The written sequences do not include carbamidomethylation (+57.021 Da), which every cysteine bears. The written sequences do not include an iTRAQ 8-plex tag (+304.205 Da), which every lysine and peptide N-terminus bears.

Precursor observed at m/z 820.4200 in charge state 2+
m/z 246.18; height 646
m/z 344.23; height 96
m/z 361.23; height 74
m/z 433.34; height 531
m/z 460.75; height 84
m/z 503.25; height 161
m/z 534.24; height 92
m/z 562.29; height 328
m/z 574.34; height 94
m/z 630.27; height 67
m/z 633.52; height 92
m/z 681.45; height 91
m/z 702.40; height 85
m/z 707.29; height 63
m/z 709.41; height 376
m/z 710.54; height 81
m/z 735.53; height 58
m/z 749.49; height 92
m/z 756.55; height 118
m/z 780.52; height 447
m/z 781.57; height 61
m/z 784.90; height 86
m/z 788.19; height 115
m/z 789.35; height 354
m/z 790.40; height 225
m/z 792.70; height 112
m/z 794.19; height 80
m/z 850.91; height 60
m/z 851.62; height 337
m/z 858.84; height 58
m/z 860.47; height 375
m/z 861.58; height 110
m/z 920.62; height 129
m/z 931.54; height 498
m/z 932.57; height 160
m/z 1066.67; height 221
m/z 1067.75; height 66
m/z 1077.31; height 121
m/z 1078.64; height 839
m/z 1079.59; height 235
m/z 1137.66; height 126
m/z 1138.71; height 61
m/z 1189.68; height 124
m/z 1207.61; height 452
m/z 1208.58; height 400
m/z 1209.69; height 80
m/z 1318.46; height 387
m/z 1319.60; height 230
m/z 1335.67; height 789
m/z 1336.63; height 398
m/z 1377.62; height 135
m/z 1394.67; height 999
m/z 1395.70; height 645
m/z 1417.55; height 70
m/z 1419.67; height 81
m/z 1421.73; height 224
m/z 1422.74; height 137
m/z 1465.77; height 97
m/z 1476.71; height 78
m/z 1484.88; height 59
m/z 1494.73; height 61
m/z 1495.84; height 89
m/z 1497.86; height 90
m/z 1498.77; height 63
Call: QEFAASQAAADAR
Match confidence: very strong
PTMs: only the fixed ones
Formula: C62[13C]7H110N21[15N]O24
Calculated monoisotopic mass: 1638.8269 Da
Error: -0.9 ppm
Bonds covered: 11 of 12
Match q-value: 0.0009
Precursor neutral mass: 1638.825 Da
Fragment ions: 246.18 -> y2 +AR | 361.23 -> y3 +D | 503.25 -> y5 +AA | 574.34 -> y6 +A | 702.40 -> y7 +Q | 789.35 -> y8 +S | 860.47 -> y9 +A | 931.54 -> y10 +A | 1078.64 -> y11 +F | 1207.61 -> y12 +E | 433.34 -> b1 +Q | 562.29 -> b2 +E | 709.41 -> b3 +F | 780.52 -> b4 +A | 851.62 -> b5 +A | 1066.67 -> b7 +SQ | 1137.66 -> b8 +A | 1394.67 -> b11 +AAD | 1465.77 -> b12 +A | 344.23 -> y3-NH3 | 1189.68 -> y12-H2O | 920.62 -> b6-H2O | 1377.62 -> b11-NH3 | 534.24 -> a2 | 681.45 -> a3 | 710.54 -> b3 isotope | 781.57 -> b4 isotope | 790.40 -> y8 isotope | 861.58 -> y9 isotope | 932.57 -> y10 isotope | 1067.75 -> b7 isotope | 1079.59 -> y11 isotope | 1138.71 -> b8 isotope | 1395.70 -> b11 isotope

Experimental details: Biological source: Rattus rattus. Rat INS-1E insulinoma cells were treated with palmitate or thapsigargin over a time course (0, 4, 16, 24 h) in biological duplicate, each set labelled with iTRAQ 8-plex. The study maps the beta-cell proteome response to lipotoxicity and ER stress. Experimental condition: material: INS-1E insulinoma cells; strain: INS-1E. The peptides come from proteins digested with trypsin. Acquisition details: instrument LTQ Orbitrap Velos, fragmentation CID. The fragment scans are low resolution (about ±0.5 m/z).